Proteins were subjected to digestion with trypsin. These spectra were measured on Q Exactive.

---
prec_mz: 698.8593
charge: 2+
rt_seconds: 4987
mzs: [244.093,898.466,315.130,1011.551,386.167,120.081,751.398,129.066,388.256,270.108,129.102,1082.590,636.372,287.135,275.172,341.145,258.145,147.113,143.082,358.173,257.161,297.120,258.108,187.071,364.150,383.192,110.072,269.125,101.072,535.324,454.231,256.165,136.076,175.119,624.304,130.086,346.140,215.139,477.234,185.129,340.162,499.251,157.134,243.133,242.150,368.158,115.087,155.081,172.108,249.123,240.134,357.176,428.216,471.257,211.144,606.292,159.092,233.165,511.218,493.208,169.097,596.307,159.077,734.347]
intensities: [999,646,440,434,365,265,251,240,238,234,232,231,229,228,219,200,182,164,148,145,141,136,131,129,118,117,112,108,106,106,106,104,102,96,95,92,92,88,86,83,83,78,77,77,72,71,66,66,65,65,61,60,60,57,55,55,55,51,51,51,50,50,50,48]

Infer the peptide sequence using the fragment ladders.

Taking the precursor at m/z 698.8593 with its charge of 2+, we get a neutral mass of 1395.704 Da.

The y series is read from the C-terminus and starts from water plus a proton (19.018):
y1 147.113: +128.095 = K
y2 275.172: +128.059 = Q
y3 388.256: +113.084 = L/I
y4 535.324: +147.068 = F
y5 636.372: +101.048 = T
y6 751.398: +115.026 = D
y7 898.466: +147.068 = F
y8 1011.551: +113.085 = L/I
y9 1082.590: +71.039 = A
MH+ exceeds the last y ion by 314.12, corresponding to a gap consistent with Q + W

b ions, from the N-terminus, starting at a proton (1.007):
b? 129.066: +128.059 = a gap consistent with Q, or A + G
b? 244.093: +115.027 = D
b? 315.130: +71.037 = A
b? 386.167: +71.037 = A
b? 499.251: +113.084 = L/I

Combined: <128.059>DAALFDTFLQK. These steps give only the mass of each gap. Mass does not tell L from I, so L stands for either.

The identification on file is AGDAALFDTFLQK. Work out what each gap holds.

- AG: calculated 128.059, observed 128.059
Peptide mass: 1395.703 Da (calculated).

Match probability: 0.99
Ions assigned: 101.072 (a2); 115.087 (internal AA-CO); 120.081 (imm F); 129.066 (b2); 129.102 (y1-H2O); 130.086 (y1-NH3); 143.082 (internal AA); 147.113 (y1); 157.134 (internal AL-CO); 159.077 (internal DA-CO); 185.129 (internal AL); 187.071 (internal DA); 242.150 (internal LQ); 244.093 (b3); 249.123 (internal TF); 256.165 (internal AAL); 257.161 (y2-H2O); 258.108 (internal DAA); 258.145 (y2-NH3); 275.172 (y2); 287.135 (a4); 297.120 (b4-H2O); 315.130 (b4); 346.140 (internal FDT-H2O); 358.173 (a5); 364.150 (internal FDT); 368.158 (b5-H2O); 386.167 (b5); 388.256 (y3); 471.257 (a6); 477.234 (internal LFDT); 499.251 (b6); 511.218 (internal FDTF); 535.324 (y4); 636.372 (y5); 751.398 (y6); 898.466 (y7); 1011.551 (y8); 1082.590 (y9)